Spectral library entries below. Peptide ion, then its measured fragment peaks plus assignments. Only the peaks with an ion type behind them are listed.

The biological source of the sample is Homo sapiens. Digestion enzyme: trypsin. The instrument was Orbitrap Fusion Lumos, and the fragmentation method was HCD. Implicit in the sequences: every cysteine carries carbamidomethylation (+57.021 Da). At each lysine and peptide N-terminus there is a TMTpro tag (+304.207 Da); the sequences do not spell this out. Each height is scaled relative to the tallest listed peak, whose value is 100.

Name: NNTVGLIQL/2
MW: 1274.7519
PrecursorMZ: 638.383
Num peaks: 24
242.150 51 y2-H2O+
243.134 28 y2-NH3+
260.161 12 y2+
284.197 2 int(GLI)
356.218 2 y3-NH3+
373.245 2 y3+
419.258 5 b1+
505.306 1 a2+
533.301 8 b2+
606.353 4 a3+
616.338 6 b3-H2O+
634.348 31 b3+
705.422 6 a4+
715.405 4 b4-H2O+
733.416 20 b4+
772.425 1 b5-H2O+
773.411 3 b5-NH3+
790.437 100 b5+
875.526 18 a6+
885.510 1 b6-H2O+
886.495 3 b6-NH3+
903.521 68 b6+
988.610 3 a7+
1016.605 13 b7+
Confidence: 99%

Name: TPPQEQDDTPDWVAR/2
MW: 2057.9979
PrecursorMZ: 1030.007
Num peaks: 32
175.119 12 y1+
226.118 4 int(PQ)
246.156 4 y2+
305.214 13 whole tag
323.171 4 int(PPQ)
345.224 4 y3+
378.267 20 a1+
399.166 3 int(PDW)
406.262 100 b1+
452.214 5 int(PPQE)
531.303 66 y4+
695.299 8 int(PPQEQD)
728.427 4 b4+
743.383 16 y6+
778.851 4 y13++
827.379 30 y14++
844.431 51 y7+
857.469 4 b5+
959.458 23 y8+
1074.485 7 y9+
1100.555 4 b7+
1101.556 4 b7+ isotope
1202.543 9 y10+
1203.546 11 y10+ isotope
1215.581 7 b8+
1216.585 8 b8+ isotope
1316.630 4 b9+
1317.633 5 b9+ isotope
1331.587 7 y11+
1528.708 3 b11+
1556.696 7 y13+
1653.749 32 y14+
Confidence: 99%

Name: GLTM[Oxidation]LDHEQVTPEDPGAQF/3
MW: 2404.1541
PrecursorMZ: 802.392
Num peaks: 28
110.071 14 imm. H
120.081 16 imm. F
166.086 21 y1+
226.118 33 int(PGA)
270.108 15 int(DPG)
276.134 87 y2-H2O+
277.118 66 y2-NH3+
294.145 26 y2+
342.130 58 int(PED)
354.177 53 int(PGAQ)
443.177 14 int(TPED)
496.204 14 int(PEDPG)
502.229 11 y5-NH3+
519.256 53 y5+
544.790 23 b7++
567.241 13 int(PEDPGA)
609.312 57 b8++
673.341 100 b9++
722.875 61 b10++
723.377 63 b10++ isotope
764.393 63 b11-H2O++
764.894 83 b11-H2O++ isotope
773.398 33 b11++
773.900 49 b11++ isotope
887.515 25 b6-CH4SO+
943.959 26 b14++
944.460 51 b14++ isotope
951.513 26 b6+
Confidence: 99%

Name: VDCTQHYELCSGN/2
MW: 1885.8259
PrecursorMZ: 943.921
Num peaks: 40
110.071 20 imm. H
248.069 4 int(CS)
274.122 4 int(LC)
293.113 7 int(YE)
301.129 5 int(HY)
305.091 3 int(CSG)
404.283 7 b1+
406.197 3 int(YEL)
412.161 5 int(HYE-H2O)
419.134 2 y4-H2O+
430.172 6 int(HYE)
437.144 8 y4+
514.745 3 b6-NH3++
519.310 14 b2+
523.256 62 b6++
543.255 3 int(HYEL)
550.228 3 y5+
604.788 33 b7++
660.303 3 b8-H2O++
660.799 4 b8-NH3++
669.309 100 b8++
679.340 7 b3+
725.852 29 b9++
752.395 3 a4+
762.377 3 b4-H2O+
780.388 12 b4+
805.867 8 b10++
840.377 5 b11-H2O++
868.888 4 b12-H2O++
880.452 10 a5+
890.437 6 b5-H2O+
908.446 65 b5+
935.408 6 precursor-NH3++
979.393 10 y8+
1017.511 9 a6+
1045.505 20 b6+
1180.575 4 a7+
1208.569 6 b7+
1337.611 9 b8+
1450.701 2 b9+
Confidence: 99%